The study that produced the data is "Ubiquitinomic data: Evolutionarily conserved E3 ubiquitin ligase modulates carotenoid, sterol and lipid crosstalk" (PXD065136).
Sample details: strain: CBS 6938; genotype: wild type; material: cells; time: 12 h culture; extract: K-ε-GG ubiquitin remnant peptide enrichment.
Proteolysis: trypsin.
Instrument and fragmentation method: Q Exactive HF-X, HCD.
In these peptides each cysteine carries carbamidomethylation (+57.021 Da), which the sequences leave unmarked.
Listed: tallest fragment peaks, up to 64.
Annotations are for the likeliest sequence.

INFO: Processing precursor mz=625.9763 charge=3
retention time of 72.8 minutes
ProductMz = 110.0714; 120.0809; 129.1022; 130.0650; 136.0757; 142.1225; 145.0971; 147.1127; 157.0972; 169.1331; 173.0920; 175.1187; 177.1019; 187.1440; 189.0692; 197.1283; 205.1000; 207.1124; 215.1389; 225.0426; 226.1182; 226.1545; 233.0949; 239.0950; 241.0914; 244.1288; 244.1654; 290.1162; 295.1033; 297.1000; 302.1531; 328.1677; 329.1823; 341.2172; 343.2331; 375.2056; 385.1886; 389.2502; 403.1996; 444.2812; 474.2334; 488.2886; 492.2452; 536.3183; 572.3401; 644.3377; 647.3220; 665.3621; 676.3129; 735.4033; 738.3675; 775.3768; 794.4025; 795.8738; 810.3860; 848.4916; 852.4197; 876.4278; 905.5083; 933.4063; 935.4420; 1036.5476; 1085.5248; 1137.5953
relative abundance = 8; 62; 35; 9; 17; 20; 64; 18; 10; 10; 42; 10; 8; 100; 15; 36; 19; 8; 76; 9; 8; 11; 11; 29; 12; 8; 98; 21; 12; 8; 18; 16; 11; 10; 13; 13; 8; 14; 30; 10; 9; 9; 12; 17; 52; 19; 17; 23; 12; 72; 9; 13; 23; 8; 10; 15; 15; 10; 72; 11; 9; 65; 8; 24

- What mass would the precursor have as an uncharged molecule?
  1874.907 Da; that is (m/z − 1.00728) times 3.

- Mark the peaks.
  147.1127 [y1 +K]; 389.2502 [y2 +K[+114.0429]]; 536.3183 [y3 +F]; 665.3621 [y4 +E]; 794.4025 [y5 +E]; 1085.5248 [y8 +GSF]; 738.3675 [y11²⁺ +KDF]; 795.8738 [y12²⁺ +D]; 852.4197 [y13²⁺ +I]; 173.0920 [b2 +TA]; 935.4420 [b9]; 129.1022 [y1-H2O]; 145.0971 [a2]; 120.0809 [Imm-F]

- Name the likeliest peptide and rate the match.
  * TAIDKDFGSFEEFK[+114.0429]K, probability 0.98
Apparently also in the isolation window: ITMGLYGATVPK, charge 2, m/z 625.84; its peaks: 215.1389 [b2]; 244.1654 [y2]; 343.2331 [y3]; 403.1996 [b4]; 444.2812 [y4]; 572.3401 [y6]; 735.4033 [y7]; 848.4916 [y8]; 905.5083 [y9]; 1036.5476 [y10]; 1137.5953 [y11]